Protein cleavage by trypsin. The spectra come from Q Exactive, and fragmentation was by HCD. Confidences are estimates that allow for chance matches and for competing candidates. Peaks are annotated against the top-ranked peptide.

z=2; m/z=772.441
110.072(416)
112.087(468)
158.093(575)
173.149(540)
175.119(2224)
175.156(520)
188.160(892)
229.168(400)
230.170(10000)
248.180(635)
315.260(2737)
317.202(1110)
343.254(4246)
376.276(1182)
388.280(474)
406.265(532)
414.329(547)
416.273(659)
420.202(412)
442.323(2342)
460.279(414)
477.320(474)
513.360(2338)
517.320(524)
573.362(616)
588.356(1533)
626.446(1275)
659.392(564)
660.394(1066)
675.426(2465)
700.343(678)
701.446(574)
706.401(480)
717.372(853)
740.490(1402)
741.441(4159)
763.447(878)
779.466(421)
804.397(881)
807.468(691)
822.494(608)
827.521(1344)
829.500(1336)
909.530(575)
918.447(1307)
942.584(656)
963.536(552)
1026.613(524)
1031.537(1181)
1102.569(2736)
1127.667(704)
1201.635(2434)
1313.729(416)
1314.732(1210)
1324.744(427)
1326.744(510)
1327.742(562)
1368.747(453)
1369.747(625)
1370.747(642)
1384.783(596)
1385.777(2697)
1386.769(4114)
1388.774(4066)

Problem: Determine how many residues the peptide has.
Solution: 13 residues.

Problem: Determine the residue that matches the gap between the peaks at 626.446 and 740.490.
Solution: Subtraction gives 114.044, which matches the residue mass of asparagine (N) (114.043).

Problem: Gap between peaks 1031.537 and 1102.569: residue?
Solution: A gap of 71.032 fits alanine (A), residue mass 71.037.

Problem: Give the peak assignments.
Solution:
R-NH3 immonium 112.087
y1-NH3 158.093
y1 175.119
tag ion 230.170
a1 315.260
b1 343.254
a2 414.329
y4 420.202
b2 442.323
b3 513.360
b4 626.446
y7-NH3 700.343
y7 717.372
b5 740.490
prec-H2O^2+ 763.447
y8 804.397
b6 827.521
y9 918.447
y10 1031.537
y11 1102.569
y12 1201.635

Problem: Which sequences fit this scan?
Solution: (tmt)-LVALNSPLSGGMR
Confidence: 99%

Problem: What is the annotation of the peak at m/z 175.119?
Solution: m/z 175.119: y1, the last residue (R), charge 1+.

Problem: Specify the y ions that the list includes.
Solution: y1, y4, y7, y8, y9, y10, y11 and y12.

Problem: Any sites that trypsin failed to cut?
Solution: The peptide contains none.

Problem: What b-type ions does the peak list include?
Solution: b1, b2, b3, b4, b5 and b6.